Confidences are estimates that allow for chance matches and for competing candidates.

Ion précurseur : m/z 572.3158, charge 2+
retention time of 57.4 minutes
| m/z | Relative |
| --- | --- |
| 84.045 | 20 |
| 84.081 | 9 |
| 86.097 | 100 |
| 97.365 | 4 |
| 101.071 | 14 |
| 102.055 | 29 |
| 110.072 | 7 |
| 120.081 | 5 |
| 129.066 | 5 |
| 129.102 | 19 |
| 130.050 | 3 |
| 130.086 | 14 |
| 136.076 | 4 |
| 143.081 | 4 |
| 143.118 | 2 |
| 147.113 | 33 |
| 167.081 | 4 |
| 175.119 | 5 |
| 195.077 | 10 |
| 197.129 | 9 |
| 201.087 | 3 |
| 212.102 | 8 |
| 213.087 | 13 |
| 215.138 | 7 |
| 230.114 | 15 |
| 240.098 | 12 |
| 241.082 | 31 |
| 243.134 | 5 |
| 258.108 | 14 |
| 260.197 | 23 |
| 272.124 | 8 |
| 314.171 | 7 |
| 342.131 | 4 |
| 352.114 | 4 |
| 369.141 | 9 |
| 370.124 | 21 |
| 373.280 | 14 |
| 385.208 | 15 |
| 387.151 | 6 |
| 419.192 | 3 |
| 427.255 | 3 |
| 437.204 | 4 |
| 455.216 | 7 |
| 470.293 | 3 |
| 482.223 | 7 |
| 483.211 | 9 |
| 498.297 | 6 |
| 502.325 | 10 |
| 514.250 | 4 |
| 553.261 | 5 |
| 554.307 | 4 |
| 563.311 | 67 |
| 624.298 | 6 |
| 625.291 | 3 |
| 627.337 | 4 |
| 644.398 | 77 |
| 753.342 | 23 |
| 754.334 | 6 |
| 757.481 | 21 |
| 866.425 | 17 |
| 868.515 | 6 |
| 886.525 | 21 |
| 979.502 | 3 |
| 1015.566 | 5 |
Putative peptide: QEEIAAELLK - near certain, 99%
PTMs: none; Molecular formula: C50H86N12O18; Monoisotopic mass: 1142.6183 Da; Error: -1.1 ppm; Intensity explained: 84%; Bond coverage: 8 of 9; From protein: Putative transcriptional regulator, IclR family (Pden_3231, A1B718); Position in protein: 259-268; Species: Paracoccus denitrificans; Observed mass: 1142.617 Da; Residues the ladder does not order: none
Assignments: 84.045 [imm E-H2O], 84.081 [imm K-NH3], 86.097 [imm L/I], 101.071 [a1], 102.055 [imm E], 129.102 [y1-H2O], 130.086 [y1-NH3], 143.081 [internal AA], 147.113 [y1], 201.087 [internal AE], 215.138 [internal EI-CO], 230.114 [a2], 240.098 [b2-H2O], 241.082 [b2-NH3], 243.134 [internal EI], 258.108 [b2], 260.197 [y2], 272.124 [internal AAE], 314.171 [internal EIA], 369.141 [b3-H2O], 370.124 [b3-NH3], 373.280 [y3], 385.208 [internal EIAA], 387.151 [b3], 427.255 [internal AELL], 482.223 [b4-H2O], 483.211 [b4-NH3], 502.325 [y4], 553.261 [b5-H2O], 563.311 [prec-H2O++], 624.298 [b6-H2O], 644.398 [y6], 753.342 [b7-H2O], 757.481 [y7], 866.425 [b8-H2O], 868.515 [y8-H2O], 886.525 [y8], 979.502 [b9-H2O], 1015.566 [y9]

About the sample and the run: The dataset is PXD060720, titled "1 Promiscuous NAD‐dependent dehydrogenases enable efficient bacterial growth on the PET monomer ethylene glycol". This one is from Paracoccus denitrificans SD1. The sample: material: cells. The protease used was trypsin. Spectra were acquired by HCD fragmentation; the instrument was Orbitrap Exploris 480.